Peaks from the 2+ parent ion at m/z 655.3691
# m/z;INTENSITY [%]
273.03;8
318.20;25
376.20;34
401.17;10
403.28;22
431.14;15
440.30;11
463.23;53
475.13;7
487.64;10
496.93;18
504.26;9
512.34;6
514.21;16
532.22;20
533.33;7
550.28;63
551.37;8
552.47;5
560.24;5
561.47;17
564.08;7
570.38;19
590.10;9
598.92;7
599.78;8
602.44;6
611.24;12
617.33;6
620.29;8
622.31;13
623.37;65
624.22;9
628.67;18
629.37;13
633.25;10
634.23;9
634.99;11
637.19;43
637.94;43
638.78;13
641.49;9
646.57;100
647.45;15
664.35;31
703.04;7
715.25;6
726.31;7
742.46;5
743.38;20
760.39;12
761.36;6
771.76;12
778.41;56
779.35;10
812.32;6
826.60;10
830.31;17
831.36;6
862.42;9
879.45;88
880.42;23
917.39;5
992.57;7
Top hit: LGFITNNSSK[TMT6plex]
Reliability: 99%
Molecular formula: C55[13C]4H97N14[15N]O18
Mass error: -0.3 ppm
Bonds covered: 9 of 9
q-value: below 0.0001
Protein match: Glycerol-3-phosphate phosphatase (PGP, A6NDG6)
Position in protein: 63-72
Taxon: Homo sapiens
Interpreted peaks:
mz,ion
318.20,b3
376.20,y1
403.28,a4
431.14,b4
440.30,y6^2
463.23,y2
496.93,y7^2
504.26,a5
514.21,b5-18
532.22,b5
550.28,y3
551.37,y3 M+1
570.38,y8^2
598.92,y9^2
629.37,b6-17
646.57,p-18^2
664.35,y4
742.46,b7-18
743.38,b7-17
760.39,b7
778.41,y5
779.35,y5 M+1
830.31,b8-17
831.36,b8-17 M+1
862.42,y6-17
879.45,y6
880.42,y6 M+1
917.39,b9-17
992.57,y7

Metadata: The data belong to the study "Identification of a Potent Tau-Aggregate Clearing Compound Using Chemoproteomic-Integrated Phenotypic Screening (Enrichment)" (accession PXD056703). The sample derives from Homo sapiens. Sample conditions: strain: SH-SY5Y; material: cell lysate; extract: streptavidin enrichment of probe-labelled proteins. enzyme=trypsin. The peptide ions were fragmented by CID; the mass spectrometer was Orbitrap Fusion Lumos. Fragment tolerance: 0.5 m/z.